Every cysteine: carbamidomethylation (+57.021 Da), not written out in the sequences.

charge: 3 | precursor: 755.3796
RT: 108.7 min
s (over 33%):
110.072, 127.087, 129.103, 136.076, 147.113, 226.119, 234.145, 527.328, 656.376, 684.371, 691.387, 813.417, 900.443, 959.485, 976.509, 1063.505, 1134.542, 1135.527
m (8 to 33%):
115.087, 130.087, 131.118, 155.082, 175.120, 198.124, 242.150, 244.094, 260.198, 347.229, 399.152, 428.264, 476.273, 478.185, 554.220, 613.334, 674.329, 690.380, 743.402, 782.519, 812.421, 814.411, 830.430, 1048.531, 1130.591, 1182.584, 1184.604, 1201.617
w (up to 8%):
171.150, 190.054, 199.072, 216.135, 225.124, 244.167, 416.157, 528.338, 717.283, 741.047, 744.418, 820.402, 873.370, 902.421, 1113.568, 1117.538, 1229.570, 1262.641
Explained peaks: {"imm(H)": 110.072, "y1-H2O": 129.103, "y1-NH3": 130.087, "imm(Y)": 136.076, "y1": 147.113, "y2-H2O": 216.135, "y2": 234.145, "y3": 347.229, "b4": 428.264, "y4": 476.273, "b5": 527.328, "y5": 613.334, "b6": 656.376, "b12-NH3²⁺": 674.329, "y6": 684.371, "b7": 743.402, "b8-H2O": 812.421, "y7": 813.417, "b8": 830.430, "y8": 900.443, "b9": 959.485, "y9": 1063.505, "b10-NH3": 1113.568, "y10-NH3": 1117.538, "b10": 1130.591, "y10": 1134.542, "b11-NH3": 1184.604, "b11": 1201.617}
Peptide: RATVVESSEK(+43.01)AYSEAHEISK [confident]
Molecular formula: C95H154N28O36
Calculated mass: 2263.1081 Da
Share of listed intensity explained: 55%
Backbone bonds with an ion: 16 of 19
Species: Homo sapiens
Measured neutral mass: 2263.117 Da

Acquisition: Taxon: Homo sapiens. Experimental condition: strain: HEK293T; material: cells; method: Q Exactive, data-dependent MS/MS. The peptides result from digestion with trypsin. Fragmentation mode: HCD.